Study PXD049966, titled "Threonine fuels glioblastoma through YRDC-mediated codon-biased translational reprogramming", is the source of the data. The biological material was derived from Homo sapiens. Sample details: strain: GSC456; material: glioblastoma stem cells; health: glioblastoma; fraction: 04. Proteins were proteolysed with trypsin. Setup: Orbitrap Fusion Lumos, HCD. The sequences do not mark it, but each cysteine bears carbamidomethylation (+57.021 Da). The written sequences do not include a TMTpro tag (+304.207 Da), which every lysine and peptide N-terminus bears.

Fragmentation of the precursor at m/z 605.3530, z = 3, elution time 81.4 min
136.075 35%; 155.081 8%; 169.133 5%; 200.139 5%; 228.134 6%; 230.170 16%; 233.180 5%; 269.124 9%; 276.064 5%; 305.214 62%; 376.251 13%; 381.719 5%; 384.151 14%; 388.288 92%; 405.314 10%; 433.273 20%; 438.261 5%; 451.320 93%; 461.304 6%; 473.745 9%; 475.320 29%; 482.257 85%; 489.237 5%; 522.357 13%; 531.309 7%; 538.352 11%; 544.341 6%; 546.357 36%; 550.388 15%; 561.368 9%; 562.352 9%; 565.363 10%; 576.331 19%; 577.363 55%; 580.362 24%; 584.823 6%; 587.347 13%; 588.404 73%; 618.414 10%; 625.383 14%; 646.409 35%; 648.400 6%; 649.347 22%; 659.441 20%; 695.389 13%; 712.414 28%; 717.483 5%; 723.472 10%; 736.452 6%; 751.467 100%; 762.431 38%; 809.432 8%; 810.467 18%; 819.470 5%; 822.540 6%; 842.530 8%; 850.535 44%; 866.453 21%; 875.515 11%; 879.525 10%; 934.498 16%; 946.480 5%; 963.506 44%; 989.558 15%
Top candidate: TNELINISSSK - confident
Modified residues: only the fixed ones
Formula: C66[13C]14H138N16[15N]4O26
Calculated mass: 1813.0442 Da
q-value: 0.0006
Measured neutral mass: 1813.037 Da
Order not fixed by the main ion series: T1-E3
Marked peaks:
mz,ion
305.214,cleaved tag
451.320,y1
538.352,y2
625.383,y3
649.347,b3
695.389,y4-NH3
712.414,y4
762.431,b4
875.515,b5
989.558,b6
Likely also present: AVLYVPGNDEK, charge 3, m/z 605.02; its peaks: b2 475.320, y2 580.362, b3 588.404, b4 751.467, y4 809.432, b5 850.535, y5 866.453, y6 963.506